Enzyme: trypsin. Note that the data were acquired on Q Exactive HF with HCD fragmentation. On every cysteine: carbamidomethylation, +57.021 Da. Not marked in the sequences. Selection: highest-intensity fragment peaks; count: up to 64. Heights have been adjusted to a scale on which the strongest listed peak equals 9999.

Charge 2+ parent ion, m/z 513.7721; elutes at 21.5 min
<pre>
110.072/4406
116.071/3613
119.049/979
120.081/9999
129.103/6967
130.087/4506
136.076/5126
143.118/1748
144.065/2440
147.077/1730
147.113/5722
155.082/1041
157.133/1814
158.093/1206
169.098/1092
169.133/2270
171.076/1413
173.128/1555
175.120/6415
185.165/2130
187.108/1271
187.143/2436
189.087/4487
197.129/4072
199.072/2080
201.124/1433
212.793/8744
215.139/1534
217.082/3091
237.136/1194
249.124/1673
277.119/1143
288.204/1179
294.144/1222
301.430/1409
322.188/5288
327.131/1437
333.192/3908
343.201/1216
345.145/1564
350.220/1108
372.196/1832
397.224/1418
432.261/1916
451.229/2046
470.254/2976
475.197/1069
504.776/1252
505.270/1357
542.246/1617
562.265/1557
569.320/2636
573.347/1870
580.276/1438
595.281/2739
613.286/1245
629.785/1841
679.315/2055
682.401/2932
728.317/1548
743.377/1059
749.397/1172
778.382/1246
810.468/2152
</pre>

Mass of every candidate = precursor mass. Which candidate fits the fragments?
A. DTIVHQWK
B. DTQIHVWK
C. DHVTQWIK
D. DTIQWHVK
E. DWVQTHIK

B, i.e. DTQIHVWK.

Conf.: 0.99
Fragment matches: 147.11 is y1 | 333.19 is y2 | 432.26 is y3 | 569.32 is y4 | 682.40 is y5 | 810.47 is y6 | 217.08 is b2 | 345.15 is b3 | 595.28 is b5 | 129.10 is y1-H2O | 130.09 is y1-NH3 | 397.22 is y6-NH3++ | 199.07 is b2-H2O | 327.13 is b3-H2O | 189.09 is a2 | 343.20 is internal-TQI | 350.22 is internal-IHV | 110.07 is imm H